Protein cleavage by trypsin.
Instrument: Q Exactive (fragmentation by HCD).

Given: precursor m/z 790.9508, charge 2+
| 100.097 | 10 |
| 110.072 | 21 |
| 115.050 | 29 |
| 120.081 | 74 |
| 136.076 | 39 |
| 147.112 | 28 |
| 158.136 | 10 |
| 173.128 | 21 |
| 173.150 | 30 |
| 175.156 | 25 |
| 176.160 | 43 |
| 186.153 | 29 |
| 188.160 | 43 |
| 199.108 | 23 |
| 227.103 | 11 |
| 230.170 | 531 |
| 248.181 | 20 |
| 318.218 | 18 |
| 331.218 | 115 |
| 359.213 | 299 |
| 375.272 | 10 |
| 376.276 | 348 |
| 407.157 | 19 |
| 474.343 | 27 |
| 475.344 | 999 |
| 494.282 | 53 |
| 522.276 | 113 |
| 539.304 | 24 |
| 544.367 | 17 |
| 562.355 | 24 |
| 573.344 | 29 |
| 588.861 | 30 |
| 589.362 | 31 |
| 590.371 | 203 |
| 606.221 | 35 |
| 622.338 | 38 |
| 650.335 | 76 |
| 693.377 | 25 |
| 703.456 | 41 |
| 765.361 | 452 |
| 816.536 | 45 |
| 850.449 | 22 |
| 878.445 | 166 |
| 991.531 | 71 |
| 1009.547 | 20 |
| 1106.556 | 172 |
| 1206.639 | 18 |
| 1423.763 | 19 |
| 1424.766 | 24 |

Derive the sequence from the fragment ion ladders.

The precursor sits at m/z 790.9508 with charge 2+, so the neutral mass is 1579.887 Da.

For the y series, read from the C-terminus and start from water plus a proton (19.018):
y1 376.276: +357.258 = K(+229.16)
y2 475.344: +99.068 = V
y3 590.371: +115.027 = a gap consistent with D
y4 703.456: +113.085 = L/I
y5 816.536: +113.080 = L/I
The gap from the last y ion to the whole peptide (MH+) is 764.36, which corresponds to a gap, not read here

The b series goes from the N-terminus, and its starting value is a proton (1.007):
b1 359.213: +358.206 = E with the terminal +229.16
b2 522.276: +163.063 = Y
b3 650.335: +128.059 = Q
b4 765.361: +115.026 = D
b5 878.445: +113.084 = L/I
b6 991.531: +113.086 = L/I
b7 1106.556: +115.025 = a gap consistent with D
The gap from the last b ion to the whole peptide (MH+, less water) is 456.33, which corresponds to a gap (could be K(+229.16) + V, in either order)

Sequence with mass gaps: [+229.1629]-EYQDLL{115.025}VK[+229.1629]. Read L as L or I.

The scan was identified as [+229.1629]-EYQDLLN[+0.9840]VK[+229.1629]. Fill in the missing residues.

115.025 = N[+0.9840] (calculated 115.027)
Calculated mass 1579.886 Da; observed 1579.887 Da.

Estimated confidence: 99%
Peak identities: 136.08 [imm(Y)]; 230.17 [tag ion]; 331.22 [a1]; 359.21 [b1]; 376.28 [y1]; 407.16 [internal YQD]; 475.34 [y2]; 494.28 [a2]; 522.28 [b2]; 573.34 [y3-NH3]; 590.37 [y3]; 622.34 [a3]; 650.34 [b3]; 703.46 [y4]; 765.36 [b4]; 816.54 [y5]; 850.45 [a5]; 878.45 [b5]; 991.53 [b6]; 1106.56 [b7]